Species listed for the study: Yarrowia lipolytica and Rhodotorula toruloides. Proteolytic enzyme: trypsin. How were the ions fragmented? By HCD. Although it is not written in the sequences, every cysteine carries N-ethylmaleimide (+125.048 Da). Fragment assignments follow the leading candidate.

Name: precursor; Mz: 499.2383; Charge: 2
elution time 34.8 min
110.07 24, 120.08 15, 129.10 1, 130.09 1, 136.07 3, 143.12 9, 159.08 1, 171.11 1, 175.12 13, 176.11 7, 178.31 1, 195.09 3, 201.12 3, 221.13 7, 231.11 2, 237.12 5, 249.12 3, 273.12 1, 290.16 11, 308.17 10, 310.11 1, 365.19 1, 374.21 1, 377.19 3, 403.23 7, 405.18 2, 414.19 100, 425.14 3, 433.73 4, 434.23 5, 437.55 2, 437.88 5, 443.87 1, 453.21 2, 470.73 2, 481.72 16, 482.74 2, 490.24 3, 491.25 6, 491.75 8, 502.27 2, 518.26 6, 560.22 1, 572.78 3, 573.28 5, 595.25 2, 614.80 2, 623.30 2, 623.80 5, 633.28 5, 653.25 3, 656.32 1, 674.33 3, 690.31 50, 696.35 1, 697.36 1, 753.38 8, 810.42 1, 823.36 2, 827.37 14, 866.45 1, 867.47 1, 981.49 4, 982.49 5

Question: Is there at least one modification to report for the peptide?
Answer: None.

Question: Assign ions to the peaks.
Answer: {"H immonium": 110.07, "a2": 143.12, "b2": 171.11, "y1": 175.12, "internal-HG": 195.09, "y2-NH3": 273.12, "b3-H2O": 290.16, "b3": 308.17, "internal-HGD": 310.11, "b4": 365.19, "y3": 403.23, "y7-H2O++": 405.18, "y7++": 414.19, "internal-HGDD": 425.14, "y8++": 470.73, "y4": 518.26, "b6": 595.25, "y5": 633.28, "y6": 690.31, "b8": 823.36, "y7": 827.37}

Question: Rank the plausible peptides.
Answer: GIHGDDIDR - 0.99

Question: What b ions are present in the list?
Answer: b2, b3, b4, b6 and b8.

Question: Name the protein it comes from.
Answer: Ribonucleoside-diphosphate reductase (Rt10032_c14g5229, A0A511KLG3, Rhodotorula toruloides), residues 183 to 191 (other genes whose proteins hold it: 2).

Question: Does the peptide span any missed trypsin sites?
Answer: Missed sites: 0.